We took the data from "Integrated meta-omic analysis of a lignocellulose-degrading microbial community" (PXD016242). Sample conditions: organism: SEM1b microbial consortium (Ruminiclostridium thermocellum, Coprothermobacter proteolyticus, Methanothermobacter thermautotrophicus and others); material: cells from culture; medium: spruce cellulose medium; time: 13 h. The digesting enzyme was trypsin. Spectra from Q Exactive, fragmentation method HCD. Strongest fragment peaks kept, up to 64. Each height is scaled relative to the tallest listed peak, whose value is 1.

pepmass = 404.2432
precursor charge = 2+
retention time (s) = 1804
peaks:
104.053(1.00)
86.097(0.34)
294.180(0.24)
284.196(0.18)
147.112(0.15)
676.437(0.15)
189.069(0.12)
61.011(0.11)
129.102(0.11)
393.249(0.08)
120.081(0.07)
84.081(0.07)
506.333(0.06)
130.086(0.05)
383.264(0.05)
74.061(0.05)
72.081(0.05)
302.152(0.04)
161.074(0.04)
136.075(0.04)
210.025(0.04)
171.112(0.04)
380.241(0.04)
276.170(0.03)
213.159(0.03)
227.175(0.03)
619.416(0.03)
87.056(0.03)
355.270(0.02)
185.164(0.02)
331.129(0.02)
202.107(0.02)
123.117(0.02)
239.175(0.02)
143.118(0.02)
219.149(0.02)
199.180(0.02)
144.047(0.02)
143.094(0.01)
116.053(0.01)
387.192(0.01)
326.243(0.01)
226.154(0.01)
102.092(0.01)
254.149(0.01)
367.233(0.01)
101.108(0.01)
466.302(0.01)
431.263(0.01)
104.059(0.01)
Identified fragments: 72.081 [Imm-V], 84.081 [Imm-K-NH3], 86.097 [Imm-L/I], 101.108 [Imm-K], 104.053 [Imm-M], 120.081 [Imm-F], 129.102 [y1-H2O+], 130.086 [y1-NH3+], 143.118 [int GL-CO], 147.112 [y1+], 161.074 [a2+], 171.112 [int GL], 185.164 [int LV-CO], 189.069 [b2+], 199.180 [int LL-CO], 213.159 [int LV], 227.175 [int LL], 276.170 [y2-H2O+], 284.196 [int GLL], 294.180 [y2+], 302.152 [b3+], 326.243 [int LLV], 383.264 [int GLLV], 393.249 [y3+], 506.333 [y4+], 619.416 [y5+], 676.437 [y6+]
First choice: MGLLVFK - secure
Precursor mass error: -0.7 ppm
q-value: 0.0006
Protein: Amine oxidase (Cthe_2149, A3DHC3)
Organism: Acetivibrio thermocellus
Measured neutral mass: 806.472 Da